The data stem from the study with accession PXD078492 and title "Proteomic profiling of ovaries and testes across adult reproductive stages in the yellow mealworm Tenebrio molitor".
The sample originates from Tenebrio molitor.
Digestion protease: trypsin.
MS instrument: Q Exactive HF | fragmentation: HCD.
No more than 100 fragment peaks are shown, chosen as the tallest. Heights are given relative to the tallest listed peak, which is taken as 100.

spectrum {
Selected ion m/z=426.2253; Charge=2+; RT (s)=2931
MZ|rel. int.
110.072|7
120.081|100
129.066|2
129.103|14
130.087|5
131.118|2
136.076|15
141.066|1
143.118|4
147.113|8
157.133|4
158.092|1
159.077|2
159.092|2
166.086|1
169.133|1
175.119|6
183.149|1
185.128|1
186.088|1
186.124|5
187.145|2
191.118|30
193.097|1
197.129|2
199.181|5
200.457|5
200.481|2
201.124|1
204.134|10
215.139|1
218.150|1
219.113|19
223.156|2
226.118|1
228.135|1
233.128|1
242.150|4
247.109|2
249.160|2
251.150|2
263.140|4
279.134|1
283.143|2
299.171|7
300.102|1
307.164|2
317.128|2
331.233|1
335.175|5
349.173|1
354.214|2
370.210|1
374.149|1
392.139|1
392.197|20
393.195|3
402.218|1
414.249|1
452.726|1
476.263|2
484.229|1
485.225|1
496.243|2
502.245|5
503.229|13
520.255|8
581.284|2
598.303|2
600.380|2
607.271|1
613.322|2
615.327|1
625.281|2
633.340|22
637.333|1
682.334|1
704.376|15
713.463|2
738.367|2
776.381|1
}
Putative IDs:
* FALQGMGK: 0.99
Theoretical neutral mass: 850.4371 Da
Precursor mass error: -1.2 ppm
Backbone bonds with an ion: 7 of 7
Protein's organism: Tenebrio molitor
Residues the ladder does not order: none
Peaks accounted for: imm(F) = 120.08, y1-H2O = 129.10, y1-NH3 = 130.09, y1 = 147.11, int AL-CO = 157.13, int QG-CO = 158.09, int AL = 185.13, int QG = 186.09, y2-H2O = 186.12, a2 = 191.12, y2 = 204.13, b2 = 219.11, int LQ = 242.15, int LQG = 299.17, int QGM = 317.13, y3 = 335.18, int ALQG = 370.21, int QGMG = 374.15, y4 = 392.20, y5-NH3 = 503.23, y5 = 520.26, y6 = 633.34, y7 = 704.38